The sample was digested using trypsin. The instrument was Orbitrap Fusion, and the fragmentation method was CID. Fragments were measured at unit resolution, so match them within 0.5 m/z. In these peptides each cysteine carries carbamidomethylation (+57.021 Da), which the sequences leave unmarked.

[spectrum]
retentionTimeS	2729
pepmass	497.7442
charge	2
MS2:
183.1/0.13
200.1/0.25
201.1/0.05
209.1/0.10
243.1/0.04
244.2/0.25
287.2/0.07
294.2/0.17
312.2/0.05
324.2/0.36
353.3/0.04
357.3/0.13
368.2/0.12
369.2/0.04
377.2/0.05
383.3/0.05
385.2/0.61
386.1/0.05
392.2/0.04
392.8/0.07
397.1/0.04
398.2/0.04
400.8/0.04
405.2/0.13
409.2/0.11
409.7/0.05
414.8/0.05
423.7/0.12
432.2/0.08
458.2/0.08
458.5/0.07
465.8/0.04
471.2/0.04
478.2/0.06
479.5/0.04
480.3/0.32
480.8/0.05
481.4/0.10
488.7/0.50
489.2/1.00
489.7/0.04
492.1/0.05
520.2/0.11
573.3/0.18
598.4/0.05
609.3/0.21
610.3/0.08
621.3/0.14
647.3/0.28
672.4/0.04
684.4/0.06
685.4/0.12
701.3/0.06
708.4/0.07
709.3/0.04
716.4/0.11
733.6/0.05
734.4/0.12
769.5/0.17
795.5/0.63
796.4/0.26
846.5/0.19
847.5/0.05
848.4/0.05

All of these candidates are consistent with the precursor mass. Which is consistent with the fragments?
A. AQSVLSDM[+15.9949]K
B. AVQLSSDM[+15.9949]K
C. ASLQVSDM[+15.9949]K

Final answer: A, AQSVLSDM[+15.9949]K.

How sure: 99%
Peak identities:
183.1 b2-NH3+
200.1 b2+
287.2 b3+
294.2 y2+
368.2 b4-H2O+
392.2 y3-NH3+
409.2 y3+
478.2 y4-H2O+
489.2 precursor-H2O++
609.3 y5+
610.3 y5+ isotope
684.4 b7-NH3+
701.3 b7+
708.4 y6+
709.3 y6+ isotope
795.5 y7+
796.4 y7+ isotope